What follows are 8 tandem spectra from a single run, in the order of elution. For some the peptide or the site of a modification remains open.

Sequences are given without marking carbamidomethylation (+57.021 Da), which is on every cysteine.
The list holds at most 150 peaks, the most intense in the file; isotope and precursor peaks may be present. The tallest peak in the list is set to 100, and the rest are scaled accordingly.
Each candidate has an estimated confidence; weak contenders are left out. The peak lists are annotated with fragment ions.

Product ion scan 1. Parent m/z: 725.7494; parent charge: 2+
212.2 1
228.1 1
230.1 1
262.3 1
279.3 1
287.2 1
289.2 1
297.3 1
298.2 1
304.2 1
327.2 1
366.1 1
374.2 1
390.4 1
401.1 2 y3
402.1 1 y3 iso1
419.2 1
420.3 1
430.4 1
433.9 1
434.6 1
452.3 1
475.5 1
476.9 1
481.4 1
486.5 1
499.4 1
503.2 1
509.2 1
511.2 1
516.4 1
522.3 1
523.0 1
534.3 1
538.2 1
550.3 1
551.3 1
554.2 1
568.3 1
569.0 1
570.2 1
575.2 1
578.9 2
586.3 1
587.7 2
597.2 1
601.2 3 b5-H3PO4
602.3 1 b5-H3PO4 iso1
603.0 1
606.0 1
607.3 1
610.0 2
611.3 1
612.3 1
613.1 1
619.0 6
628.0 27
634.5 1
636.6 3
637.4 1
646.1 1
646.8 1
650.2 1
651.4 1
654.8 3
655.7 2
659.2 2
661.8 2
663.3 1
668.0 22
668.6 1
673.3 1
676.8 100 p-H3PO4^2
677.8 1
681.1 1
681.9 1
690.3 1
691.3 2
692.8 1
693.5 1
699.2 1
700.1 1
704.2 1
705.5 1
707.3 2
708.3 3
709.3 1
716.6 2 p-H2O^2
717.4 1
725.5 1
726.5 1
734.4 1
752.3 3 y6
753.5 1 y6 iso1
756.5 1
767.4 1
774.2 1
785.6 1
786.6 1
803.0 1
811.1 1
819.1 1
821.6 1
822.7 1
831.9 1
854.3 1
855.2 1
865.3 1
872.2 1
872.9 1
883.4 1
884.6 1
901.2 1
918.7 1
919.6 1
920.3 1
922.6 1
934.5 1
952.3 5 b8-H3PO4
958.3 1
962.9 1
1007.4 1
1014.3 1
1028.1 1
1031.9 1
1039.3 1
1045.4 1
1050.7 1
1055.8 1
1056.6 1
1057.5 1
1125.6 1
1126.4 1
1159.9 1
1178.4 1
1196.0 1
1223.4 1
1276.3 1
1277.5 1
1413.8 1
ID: ARS[Phospho]HS[Phospho]PSS[Phospho]PER
Chance of being right: 0.75
Competing matches: ARSHS[Phospho]PS[Phospho]S[Phospho]PER (0.10)

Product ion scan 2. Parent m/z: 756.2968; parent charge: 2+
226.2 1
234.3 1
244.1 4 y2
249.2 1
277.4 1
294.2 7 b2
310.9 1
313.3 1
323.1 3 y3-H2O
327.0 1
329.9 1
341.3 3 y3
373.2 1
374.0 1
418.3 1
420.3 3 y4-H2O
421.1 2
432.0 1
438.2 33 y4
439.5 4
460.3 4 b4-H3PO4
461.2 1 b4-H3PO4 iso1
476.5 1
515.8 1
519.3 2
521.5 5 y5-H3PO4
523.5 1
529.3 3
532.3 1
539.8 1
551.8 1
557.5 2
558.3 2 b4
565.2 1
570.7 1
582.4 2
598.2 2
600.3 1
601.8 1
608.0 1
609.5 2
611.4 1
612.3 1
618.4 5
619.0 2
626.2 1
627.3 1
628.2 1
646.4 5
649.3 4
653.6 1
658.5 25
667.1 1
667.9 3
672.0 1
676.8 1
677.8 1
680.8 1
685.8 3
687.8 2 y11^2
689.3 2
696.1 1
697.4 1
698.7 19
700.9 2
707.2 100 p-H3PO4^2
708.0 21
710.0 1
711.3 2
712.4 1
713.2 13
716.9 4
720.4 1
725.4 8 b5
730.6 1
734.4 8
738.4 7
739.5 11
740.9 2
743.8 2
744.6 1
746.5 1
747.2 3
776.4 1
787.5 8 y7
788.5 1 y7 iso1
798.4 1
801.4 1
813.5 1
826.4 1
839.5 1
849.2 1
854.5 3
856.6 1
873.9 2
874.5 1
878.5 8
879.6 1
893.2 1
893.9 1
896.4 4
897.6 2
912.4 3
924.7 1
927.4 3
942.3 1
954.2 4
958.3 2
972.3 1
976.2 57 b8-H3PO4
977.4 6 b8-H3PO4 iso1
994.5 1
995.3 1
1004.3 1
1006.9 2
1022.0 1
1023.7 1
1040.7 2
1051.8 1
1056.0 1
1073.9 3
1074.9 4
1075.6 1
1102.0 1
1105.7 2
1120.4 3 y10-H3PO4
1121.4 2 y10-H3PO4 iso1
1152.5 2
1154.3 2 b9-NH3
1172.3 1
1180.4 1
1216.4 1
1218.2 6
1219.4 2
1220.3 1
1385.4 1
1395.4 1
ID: HRPS[Phospho]S[Phospho]PAT[Phospho]PPPK
Chance of being right: 0.99
Elemental formula: C56H93N18O25P3
Monoisotopic mass: 1510.5772 Da
Bonds covered: 7 of 11
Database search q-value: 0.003

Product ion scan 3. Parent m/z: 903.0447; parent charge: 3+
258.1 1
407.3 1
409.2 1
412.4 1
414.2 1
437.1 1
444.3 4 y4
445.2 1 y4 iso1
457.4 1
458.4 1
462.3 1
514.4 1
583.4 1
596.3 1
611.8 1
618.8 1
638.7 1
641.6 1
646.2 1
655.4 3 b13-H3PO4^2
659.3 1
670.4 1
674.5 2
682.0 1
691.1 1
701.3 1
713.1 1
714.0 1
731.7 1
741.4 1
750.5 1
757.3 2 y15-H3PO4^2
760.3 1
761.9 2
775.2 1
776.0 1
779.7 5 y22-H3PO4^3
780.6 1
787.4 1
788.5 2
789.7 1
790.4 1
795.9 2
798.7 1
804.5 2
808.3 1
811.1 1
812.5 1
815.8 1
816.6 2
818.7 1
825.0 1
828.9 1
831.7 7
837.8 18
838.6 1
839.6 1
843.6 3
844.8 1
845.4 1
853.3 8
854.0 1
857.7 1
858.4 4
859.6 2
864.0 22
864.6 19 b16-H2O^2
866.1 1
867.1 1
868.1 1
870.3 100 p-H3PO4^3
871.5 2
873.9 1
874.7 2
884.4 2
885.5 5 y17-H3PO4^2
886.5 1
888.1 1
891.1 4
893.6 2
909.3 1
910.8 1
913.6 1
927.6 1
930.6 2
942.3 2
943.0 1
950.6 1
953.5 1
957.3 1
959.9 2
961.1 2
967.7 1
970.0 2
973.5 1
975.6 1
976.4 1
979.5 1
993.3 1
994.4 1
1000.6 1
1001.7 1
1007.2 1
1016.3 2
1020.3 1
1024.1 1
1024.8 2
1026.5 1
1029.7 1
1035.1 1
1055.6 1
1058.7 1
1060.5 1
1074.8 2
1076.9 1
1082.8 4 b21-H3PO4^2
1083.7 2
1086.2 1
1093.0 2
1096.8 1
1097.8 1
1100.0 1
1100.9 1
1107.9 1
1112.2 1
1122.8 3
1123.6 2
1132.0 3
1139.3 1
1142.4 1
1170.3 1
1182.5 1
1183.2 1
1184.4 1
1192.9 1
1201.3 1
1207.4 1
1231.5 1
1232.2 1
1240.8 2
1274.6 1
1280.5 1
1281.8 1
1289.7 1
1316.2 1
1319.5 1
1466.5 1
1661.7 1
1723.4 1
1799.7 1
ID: IGTHLESTKES[Phospho]GSDGS[Phospho]TAESQPAEK picked at isotope +1
Chance of being right: 0.30
Competing matches: IGTHLESTKESGS[Phospho]DGS[Phospho]TAESQPAEK picked at isotope +1 (0.30); IGTHLES[Phospho]TKESGSDGS[Phospho]TAESQPAEK picked at isotope +1 (0.05); IGTHLESTKES[Phospho]GSDGST[Phospho]AESQPAEK picked at isotope +1 (0.05)

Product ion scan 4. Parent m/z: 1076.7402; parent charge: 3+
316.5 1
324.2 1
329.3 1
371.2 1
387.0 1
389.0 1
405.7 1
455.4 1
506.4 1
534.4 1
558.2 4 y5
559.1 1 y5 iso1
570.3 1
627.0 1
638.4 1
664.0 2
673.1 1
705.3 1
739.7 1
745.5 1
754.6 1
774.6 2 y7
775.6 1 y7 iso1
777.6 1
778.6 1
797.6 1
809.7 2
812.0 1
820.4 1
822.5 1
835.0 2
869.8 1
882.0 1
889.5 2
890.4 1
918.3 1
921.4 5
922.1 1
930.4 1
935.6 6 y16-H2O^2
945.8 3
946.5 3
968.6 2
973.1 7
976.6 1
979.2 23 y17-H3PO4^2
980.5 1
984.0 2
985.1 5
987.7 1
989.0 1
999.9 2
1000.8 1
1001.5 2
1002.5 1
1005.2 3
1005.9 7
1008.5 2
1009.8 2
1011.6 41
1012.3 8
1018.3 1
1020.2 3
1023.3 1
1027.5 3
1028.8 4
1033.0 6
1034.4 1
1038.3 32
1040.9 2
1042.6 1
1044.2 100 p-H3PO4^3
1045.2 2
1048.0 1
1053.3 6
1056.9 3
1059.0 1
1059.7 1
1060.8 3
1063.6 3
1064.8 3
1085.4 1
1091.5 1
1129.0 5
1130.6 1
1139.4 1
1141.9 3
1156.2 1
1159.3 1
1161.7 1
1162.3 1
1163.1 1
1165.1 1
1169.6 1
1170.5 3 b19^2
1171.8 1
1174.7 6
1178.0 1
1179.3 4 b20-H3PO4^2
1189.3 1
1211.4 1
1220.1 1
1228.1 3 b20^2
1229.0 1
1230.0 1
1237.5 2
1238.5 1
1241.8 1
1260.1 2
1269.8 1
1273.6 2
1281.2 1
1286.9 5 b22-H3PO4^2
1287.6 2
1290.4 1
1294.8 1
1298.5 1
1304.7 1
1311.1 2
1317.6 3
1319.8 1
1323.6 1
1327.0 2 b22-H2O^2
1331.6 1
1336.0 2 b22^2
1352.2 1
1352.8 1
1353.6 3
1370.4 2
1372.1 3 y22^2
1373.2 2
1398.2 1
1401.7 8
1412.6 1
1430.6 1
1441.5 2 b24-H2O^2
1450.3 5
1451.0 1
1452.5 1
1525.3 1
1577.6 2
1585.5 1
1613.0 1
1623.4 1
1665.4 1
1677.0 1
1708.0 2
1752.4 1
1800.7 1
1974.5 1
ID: LDSAVYKS[Phospho]DDS[Phospho]S[Phospho]DEGS[Phospho]LHIDTDTKPGR
Chance of being right: 0.25
Competing matches: LDS[Phospho]AVYKSDDS[Phospho]S[Phospho]DEGS[Phospho]LHIDTDTKPGR (0.15); LDSAVY[Phospho]KSDDS[Phospho]S[Phospho]DEGS[Phospho]LHIDTDTKPGR (0.10)

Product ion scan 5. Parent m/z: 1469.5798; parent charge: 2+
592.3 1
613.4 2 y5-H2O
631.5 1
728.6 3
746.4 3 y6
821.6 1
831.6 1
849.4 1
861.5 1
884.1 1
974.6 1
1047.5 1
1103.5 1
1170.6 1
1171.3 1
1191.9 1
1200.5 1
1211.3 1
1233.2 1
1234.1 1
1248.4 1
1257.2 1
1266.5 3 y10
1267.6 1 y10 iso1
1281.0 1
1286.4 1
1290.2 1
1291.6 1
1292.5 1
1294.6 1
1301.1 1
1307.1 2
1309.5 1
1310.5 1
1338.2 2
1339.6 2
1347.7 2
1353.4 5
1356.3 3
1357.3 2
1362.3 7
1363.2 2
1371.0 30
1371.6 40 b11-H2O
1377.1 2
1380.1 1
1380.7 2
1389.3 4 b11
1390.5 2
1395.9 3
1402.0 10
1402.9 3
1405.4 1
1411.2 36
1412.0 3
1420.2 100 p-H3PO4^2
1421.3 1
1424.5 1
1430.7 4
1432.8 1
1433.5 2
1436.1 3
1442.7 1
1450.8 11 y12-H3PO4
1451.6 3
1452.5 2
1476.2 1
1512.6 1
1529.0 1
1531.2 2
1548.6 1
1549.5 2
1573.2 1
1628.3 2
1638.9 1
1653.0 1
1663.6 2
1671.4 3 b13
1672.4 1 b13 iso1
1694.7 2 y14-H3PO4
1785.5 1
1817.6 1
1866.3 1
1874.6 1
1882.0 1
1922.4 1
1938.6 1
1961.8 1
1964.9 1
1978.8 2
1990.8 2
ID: KNTFTAWS[Phospho]EEDS[Phospho]DYEIDDRDVNK picked at isotope +1
Chance of being right: 0.50
Competing matches: KNT[Phospho]FTAWSEEDS[Phospho]DYEIDDRDVNK picked at isotope +1 (0.25); KNTFT[Phospho]AWSEEDS[Phospho]DYEIDDRDVNK picked at isotope +1 (0.20)

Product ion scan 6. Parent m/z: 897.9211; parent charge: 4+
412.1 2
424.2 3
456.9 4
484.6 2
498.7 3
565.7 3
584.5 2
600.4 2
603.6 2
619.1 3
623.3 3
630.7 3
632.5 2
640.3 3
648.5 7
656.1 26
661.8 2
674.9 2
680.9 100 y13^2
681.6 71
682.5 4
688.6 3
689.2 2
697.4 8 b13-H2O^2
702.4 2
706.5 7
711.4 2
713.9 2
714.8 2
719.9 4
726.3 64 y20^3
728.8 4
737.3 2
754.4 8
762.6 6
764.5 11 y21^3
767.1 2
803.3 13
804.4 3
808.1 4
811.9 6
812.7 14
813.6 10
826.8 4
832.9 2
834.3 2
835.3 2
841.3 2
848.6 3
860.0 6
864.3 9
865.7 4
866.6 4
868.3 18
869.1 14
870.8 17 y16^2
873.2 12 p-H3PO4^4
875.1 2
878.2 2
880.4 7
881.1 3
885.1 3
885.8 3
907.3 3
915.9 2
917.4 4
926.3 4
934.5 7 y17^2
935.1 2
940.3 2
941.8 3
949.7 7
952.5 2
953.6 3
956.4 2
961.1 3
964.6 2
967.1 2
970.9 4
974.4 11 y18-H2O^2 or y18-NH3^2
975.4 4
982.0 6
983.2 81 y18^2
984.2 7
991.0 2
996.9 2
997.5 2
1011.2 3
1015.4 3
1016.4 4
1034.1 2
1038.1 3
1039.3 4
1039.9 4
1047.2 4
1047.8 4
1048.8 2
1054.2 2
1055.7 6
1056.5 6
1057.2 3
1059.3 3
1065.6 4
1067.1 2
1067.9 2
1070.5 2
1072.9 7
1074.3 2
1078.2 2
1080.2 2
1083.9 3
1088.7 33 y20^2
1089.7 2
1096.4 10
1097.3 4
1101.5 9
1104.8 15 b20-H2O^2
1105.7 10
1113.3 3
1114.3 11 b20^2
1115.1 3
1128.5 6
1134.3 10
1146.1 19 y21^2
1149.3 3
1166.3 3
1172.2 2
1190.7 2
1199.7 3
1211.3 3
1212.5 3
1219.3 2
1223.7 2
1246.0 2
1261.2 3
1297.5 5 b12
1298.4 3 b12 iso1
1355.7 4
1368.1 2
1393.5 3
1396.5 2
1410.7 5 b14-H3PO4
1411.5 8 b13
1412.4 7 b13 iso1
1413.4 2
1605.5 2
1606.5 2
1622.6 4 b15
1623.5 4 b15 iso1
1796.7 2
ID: TS[Phospho]SDSALHTSVMNPNPQDTYPGPTPPSVLPSRR picked at isotope +2
Chance of being right: 0.20
Competing matches: TSS[Phospho]DSALHTSVMNPNPQDTYPGPTPPSVLPSRR picked at isotope +2 (0.20); TSSDS[Phospho]ALHTSVMNPNPQDTYPGPTPPSVLPSRR picked at isotope +2 (0.15); TSSDSALHTS[Phospho]VMNPNPQDTYPGPTPPSVLPSRR picked at isotope +2 (0.10)

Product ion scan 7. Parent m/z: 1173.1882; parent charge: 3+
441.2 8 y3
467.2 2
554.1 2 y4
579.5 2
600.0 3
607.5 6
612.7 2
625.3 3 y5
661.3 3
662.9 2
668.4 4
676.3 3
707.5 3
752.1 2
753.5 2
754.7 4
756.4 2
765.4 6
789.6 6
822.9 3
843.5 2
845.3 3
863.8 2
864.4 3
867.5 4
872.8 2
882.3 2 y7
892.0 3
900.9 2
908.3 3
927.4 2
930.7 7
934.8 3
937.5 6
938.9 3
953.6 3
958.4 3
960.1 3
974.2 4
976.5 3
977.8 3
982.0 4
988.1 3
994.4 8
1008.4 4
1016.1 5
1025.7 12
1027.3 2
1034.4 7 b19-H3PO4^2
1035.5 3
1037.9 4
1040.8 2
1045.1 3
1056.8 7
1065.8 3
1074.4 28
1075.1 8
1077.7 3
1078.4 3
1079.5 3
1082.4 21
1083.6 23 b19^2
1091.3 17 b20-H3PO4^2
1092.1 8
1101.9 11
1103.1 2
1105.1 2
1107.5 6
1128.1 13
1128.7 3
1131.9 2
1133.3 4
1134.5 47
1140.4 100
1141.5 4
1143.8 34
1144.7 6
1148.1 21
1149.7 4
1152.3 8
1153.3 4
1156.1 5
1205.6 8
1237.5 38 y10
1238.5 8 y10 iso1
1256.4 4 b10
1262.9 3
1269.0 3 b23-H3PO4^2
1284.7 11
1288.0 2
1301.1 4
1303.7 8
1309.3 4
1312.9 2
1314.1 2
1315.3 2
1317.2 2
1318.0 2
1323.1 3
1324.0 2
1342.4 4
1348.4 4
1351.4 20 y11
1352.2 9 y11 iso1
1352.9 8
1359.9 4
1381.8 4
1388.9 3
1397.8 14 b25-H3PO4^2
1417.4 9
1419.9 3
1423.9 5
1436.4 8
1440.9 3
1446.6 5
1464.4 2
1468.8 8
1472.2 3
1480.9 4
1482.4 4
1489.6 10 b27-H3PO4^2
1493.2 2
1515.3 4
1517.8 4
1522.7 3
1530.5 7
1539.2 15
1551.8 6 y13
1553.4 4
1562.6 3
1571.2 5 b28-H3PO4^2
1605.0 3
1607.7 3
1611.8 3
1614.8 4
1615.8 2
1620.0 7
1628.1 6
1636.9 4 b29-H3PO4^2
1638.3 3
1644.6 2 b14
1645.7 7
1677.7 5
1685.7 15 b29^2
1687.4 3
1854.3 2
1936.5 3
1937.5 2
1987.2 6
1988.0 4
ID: RLHSLS[Phospho]IS[Phospho]SDTTADSFSSLNPEEQEALYMK picked at isotope +1
Chance of being right: 0.20
Competing matches: RLHS[Phospho]LSIS[Phospho]SDTTADSFSSLNPEEQEALYMK picked at isotope +1 (0.20); RLHSLS[Phospho]ISS[Phospho]DTTADSFSSLNPEEQEALYMK picked at isotope +1 (0.15); RLHS[Phospho]LSISS[Phospho]DTTADSFSSLNPEEQEALYMK picked at isotope +1 (0.15)

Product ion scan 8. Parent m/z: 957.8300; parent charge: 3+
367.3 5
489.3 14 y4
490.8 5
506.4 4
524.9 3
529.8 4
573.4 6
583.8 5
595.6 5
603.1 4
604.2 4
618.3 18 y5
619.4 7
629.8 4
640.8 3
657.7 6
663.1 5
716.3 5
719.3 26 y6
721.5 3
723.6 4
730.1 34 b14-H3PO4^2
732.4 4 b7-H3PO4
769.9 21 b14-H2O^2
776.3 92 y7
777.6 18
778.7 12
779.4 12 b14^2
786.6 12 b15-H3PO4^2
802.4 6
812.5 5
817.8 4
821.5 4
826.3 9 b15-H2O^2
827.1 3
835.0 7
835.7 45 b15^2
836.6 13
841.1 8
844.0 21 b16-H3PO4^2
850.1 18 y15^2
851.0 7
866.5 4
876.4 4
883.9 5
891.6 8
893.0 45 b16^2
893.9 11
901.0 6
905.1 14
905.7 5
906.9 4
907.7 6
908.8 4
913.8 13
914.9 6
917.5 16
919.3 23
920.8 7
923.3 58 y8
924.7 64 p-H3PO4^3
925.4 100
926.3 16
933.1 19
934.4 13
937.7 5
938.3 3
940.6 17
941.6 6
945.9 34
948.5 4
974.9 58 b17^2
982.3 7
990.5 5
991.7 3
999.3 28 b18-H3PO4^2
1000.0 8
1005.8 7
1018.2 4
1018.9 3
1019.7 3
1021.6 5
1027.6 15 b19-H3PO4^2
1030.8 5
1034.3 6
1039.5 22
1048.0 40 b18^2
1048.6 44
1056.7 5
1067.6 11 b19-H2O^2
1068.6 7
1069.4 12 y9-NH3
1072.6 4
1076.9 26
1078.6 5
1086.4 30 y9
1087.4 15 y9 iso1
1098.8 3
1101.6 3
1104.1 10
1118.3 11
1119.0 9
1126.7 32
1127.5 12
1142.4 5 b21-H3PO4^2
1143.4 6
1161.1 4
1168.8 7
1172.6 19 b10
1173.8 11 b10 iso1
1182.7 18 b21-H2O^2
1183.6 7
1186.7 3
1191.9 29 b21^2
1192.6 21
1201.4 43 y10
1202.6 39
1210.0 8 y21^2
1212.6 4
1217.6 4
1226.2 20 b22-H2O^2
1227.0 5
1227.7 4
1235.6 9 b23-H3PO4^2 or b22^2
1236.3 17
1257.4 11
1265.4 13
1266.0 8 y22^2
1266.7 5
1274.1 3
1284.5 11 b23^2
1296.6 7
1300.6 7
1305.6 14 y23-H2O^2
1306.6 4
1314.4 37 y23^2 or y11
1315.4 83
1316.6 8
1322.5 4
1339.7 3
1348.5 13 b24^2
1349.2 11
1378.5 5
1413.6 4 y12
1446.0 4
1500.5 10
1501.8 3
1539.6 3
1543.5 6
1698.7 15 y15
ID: NKPLS[Phospho]PIKLTPTSVLDYFGTESVQR picked at isotope +1
Chance of being right: 0.65
Competing matches: NKPLSPIKLT[Phospho]PTSVLDYFGTESVQR picked at isotope +1 (0.30)

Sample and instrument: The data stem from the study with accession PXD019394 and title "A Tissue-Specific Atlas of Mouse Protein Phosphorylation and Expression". The analysed material came from Mus musculus. Digestion protease: trypsin. Data were collected with CID fragmentation on LTQ Orbitrap. Fragment masses are of low resolution, good to about 0.5 m/z.